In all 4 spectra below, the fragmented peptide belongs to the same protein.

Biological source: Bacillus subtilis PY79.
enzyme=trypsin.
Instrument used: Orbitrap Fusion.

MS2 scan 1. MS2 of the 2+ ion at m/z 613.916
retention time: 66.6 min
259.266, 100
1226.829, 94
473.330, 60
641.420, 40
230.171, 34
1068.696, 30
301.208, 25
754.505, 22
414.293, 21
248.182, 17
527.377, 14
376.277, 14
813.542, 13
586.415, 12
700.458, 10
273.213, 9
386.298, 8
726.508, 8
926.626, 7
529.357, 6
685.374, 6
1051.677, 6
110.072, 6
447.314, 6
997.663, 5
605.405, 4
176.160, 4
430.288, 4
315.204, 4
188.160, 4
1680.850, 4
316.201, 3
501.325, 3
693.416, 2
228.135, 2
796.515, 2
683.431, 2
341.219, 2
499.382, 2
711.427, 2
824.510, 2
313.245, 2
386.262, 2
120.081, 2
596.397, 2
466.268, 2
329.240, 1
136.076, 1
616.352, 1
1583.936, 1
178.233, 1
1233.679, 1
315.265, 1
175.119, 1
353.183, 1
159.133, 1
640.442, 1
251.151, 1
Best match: [TMT6plex]-AILNLPK[TMT6plex] (confidence 0.99)
Fragment annotation:
1226.829 → prec
473.330 → y2
641.420 → b4
230.171 → tag ion
301.208 → b1
754.505 → b5
414.293 → b2
527.377 → b3
376.277 → y1
813.542 → y5
586.415 → y3
700.458 → y4
273.213 → a1
386.298 → a2
726.508 → a5
926.626 → y6
605.405 → prec-NH3^2
228.135 → int(LN)
796.515 → y5-NH3
683.431 → y4-NH3
341.219 → int(ILN)
499.382 → a3

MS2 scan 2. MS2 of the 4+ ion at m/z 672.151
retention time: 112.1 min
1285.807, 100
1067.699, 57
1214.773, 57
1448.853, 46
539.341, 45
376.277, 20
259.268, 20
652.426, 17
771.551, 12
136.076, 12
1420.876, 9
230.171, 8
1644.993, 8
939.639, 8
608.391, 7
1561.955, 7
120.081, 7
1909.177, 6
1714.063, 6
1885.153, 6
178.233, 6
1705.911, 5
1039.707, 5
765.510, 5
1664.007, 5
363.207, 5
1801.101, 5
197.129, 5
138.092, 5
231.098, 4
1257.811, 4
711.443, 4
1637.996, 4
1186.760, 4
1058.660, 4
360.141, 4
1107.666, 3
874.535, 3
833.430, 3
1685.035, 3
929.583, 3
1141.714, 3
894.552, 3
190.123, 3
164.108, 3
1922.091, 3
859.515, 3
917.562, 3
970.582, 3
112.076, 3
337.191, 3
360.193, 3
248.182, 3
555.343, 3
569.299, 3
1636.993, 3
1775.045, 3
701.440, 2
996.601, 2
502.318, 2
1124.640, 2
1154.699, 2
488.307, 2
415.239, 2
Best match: [TMT6plex]-K[TMT6plex]ALPAQFAYITEELLYK[TMT6plex] (confidence 0.99)
Fragment annotation:
1285.807 → b8
1067.699 → b6
1214.773 → b7
539.341 → y2
376.277 → y1
652.426 → y3
771.551 → b3
136.076 → Y immonium
230.171 → tag ion
1644.993 → b11-H2O
939.639 → b5
1561.955 → b10
120.081 → F immonium
1039.707 → a6
765.510 → y4
231.098 → int(TE)
1257.811 → a8
360.141 → int(TEE)
894.552 → y5
1124.640 → y7

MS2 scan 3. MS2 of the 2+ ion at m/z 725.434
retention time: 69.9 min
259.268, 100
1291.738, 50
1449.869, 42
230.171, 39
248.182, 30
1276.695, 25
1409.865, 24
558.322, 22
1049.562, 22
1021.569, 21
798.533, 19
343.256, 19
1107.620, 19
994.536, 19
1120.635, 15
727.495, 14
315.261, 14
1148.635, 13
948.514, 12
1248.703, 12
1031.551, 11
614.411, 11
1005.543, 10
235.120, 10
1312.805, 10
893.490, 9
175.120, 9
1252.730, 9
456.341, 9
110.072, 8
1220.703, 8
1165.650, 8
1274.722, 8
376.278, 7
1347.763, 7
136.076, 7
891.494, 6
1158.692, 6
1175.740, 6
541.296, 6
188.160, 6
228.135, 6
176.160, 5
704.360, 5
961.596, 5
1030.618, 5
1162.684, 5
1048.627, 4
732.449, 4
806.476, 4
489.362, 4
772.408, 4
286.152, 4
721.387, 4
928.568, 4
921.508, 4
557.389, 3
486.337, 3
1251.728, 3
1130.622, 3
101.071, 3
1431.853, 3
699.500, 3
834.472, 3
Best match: [TMT6plex]-LITGLAYSVQR (confidence 0.99)
Fragment annotation:
1449.869 → prec
230.171 → tag ion
798.533 → b6
343.256 → b1
1107.620 → y10
994.536 → y9
727.495 → b5
315.261 → a1
614.411 → b4
893.490 → y8
175.120 → y1
456.341 → b2
136.076 → Y immonium
961.596 → b7
1030.618 → b8-H2O
1048.627 → b8
286.152 → y2-NH3
557.389 → b3
101.071 → Q immonium
699.500 → a5

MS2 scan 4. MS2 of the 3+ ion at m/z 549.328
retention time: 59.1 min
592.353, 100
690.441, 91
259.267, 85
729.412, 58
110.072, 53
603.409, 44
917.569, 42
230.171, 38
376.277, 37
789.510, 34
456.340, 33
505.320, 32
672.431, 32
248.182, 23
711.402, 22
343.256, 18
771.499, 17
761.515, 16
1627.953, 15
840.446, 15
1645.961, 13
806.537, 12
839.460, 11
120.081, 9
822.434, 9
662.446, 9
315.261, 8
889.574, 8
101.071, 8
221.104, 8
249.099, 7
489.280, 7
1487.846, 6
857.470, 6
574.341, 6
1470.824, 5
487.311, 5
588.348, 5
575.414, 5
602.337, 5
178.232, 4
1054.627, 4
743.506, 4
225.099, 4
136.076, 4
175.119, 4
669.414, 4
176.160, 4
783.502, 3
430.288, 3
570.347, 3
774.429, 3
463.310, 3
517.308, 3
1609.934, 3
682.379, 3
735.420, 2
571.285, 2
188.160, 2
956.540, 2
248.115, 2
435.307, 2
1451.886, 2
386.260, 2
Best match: [TMT6plex]-LLFSVQHSEK[TMT6plex] (confidence 0.99)
Fragment annotation:
592.353 → y3
690.441 → b4
729.412 → y4
110.072 → H immonium
603.409 → b3
917.569 → b6
230.171 → tag ion
376.277 → y1
789.510 → b5
456.340 → b2
505.320 → y2
672.431 → b4-H2O
711.402 → y4-H2O
343.256 → b1
771.499 → b5-H2O
761.515 → a5
840.446 → y5-NH3
839.460 → y5-H2O
120.081 → F immonium
662.446 → a4
315.261 → a1
889.574 → a6
101.071 → Q immonium
857.470 → y5
574.341 → y3-H2O
487.311 → y2-H2O
575.414 → a3
1054.627 → b7
225.099 → int(HS)
956.540 → y6

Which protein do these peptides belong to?
Fructose-1,6-bisphosphatase class 3 (fbp, Q45597).

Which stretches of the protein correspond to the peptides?
AILNLPK (28-34), KALPAQFAYITEELLYK (134-150), LITGLAYSVQR (177-187), LLFSVQHSEK (377-386).

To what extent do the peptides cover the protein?
Sequence coverage: 45/641 residues, 7%.